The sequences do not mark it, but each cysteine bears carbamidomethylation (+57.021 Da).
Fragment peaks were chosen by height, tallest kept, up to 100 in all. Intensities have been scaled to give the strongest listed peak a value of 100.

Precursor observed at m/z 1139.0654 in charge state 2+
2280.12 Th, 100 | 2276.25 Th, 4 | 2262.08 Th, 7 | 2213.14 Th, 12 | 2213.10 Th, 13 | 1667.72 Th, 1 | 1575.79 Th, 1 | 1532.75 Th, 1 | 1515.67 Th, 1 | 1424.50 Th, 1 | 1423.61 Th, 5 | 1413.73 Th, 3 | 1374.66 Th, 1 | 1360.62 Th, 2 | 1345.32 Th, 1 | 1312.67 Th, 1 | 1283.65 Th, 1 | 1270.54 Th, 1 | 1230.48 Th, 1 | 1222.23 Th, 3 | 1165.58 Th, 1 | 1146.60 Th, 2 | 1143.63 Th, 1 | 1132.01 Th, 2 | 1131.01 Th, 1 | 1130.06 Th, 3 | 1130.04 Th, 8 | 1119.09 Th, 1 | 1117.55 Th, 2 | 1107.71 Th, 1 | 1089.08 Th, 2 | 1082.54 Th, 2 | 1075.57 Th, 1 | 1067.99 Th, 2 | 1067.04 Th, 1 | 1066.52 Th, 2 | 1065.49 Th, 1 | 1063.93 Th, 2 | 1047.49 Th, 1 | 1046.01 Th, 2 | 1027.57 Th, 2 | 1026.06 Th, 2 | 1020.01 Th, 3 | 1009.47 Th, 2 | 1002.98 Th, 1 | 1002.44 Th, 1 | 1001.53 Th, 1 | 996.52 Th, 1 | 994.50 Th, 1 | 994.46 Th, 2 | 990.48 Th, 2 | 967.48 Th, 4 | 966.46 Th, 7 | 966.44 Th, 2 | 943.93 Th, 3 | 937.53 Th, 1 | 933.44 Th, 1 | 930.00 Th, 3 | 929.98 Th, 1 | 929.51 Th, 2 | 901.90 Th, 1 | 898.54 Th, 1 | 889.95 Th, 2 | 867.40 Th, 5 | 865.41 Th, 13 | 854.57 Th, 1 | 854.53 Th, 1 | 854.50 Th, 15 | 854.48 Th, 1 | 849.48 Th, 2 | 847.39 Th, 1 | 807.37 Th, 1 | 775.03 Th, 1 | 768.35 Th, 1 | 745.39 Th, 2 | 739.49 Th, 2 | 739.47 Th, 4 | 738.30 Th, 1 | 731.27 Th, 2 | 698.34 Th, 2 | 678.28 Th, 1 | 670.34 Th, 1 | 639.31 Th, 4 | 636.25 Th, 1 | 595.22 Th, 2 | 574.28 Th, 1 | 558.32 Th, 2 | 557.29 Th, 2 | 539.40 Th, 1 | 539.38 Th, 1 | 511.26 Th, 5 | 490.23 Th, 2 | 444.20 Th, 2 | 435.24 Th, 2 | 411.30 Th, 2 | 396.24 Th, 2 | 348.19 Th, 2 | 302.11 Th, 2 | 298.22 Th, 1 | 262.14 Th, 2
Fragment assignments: b3 = 298.22, y4 = 348.19, b4 = 411.30, y5 = 511.26, b5 = 539.40, b10-NH3²⁺ = 574.28, y6 = 639.31, b12-NH3²⁺ = 698.34, b7 = 739.47, y7 = 768.35, y8-H2O = 847.39, b8 = 854.50, y8 = 865.41, y9 = 966.46, b9 = 1001.53, precursor-H2O²⁺ = 1130.06, b10-H2O = 1146.60, y12 = 1423.61, y14 = 1667.72
Top hit: IALIKAEDM(ox)YFTPEQYGGSK
Confidence: confident
Elemental formula: C103H157N23O33S; Calculated mass: 2276.1035 Da; Precursor error: +5.6 ppm; Cleavages seen: 13 of 19; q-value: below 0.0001; Order taken from the database: I1-L3, Y10-F11, G17-K20

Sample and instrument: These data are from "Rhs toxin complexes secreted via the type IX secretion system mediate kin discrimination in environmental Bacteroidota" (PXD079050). Sample from Chryseobacterium nematophagum. Cleaved with trypsin. Measurements were performed with timsTOF HT as the instrument.